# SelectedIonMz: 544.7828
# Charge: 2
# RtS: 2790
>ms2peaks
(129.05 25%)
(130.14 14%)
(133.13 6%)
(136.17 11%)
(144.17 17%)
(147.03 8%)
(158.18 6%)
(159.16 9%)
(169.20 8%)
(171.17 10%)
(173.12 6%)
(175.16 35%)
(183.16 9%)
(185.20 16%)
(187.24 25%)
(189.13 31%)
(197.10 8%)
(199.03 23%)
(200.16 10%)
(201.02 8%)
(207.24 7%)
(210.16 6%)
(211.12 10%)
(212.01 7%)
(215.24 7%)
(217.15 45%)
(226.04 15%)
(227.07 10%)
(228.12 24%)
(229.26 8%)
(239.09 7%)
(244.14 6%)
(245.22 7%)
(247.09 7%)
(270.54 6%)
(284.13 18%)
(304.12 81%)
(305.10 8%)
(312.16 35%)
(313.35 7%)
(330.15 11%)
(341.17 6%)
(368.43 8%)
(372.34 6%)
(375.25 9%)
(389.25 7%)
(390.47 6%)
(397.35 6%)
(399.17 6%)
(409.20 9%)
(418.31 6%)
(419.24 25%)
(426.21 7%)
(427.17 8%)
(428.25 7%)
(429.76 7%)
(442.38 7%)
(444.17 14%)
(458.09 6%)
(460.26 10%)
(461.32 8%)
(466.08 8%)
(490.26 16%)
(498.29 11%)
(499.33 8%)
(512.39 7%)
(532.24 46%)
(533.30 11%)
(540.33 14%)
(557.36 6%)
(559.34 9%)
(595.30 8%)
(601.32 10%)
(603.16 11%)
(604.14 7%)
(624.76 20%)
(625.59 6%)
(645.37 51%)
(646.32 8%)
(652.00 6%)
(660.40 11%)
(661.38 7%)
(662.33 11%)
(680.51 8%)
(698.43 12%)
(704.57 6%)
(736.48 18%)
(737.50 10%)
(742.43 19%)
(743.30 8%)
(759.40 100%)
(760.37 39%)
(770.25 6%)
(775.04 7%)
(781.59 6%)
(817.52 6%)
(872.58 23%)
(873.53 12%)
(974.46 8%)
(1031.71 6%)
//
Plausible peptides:
* DTINLLDQ[+0.9840]R 0.99
Modified residues: deamidation on Q8 | Formula: C45H77N13O18 | Precursor error: +0.1 ppm | Bond coverage: 7 of 8 | Protein's organism: Homo sapiens | Precursor neutral mass: 1087.551 Da
Peak assignments:
y1-NH3+	158.18
y1+	175.16
a2+	189.13
b2-H2O+	199.03
b2+	217.15
y2+	304.12
b3-H2O+	312.16
b3+	330.15
y3+	419.24
b4-H2O+	426.21
b4-NH3+	427.17
b4+	444.17
y4+	532.24
y4+ iso1	533.30
b5-NH3+	540.33
b5+	557.36
y5+	645.37
y5+ iso1	646.32
y6-NH3+	742.43
y6-NH3+ iso1	743.30
y6+	759.40
y6+ iso1	760.37
y7+	872.58
y7+ iso1	873.53

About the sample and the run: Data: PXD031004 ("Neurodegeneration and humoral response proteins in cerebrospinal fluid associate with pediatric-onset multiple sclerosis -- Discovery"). Sample: Homo sapiens. Conditions of this sample: material: cerebrospinal fluid; time: first demyelinating attack. The proteins underwent trypsin digestion. These spectra were measured on Orbitrap Fusion. Fragment tolerance: 0.5 m/z.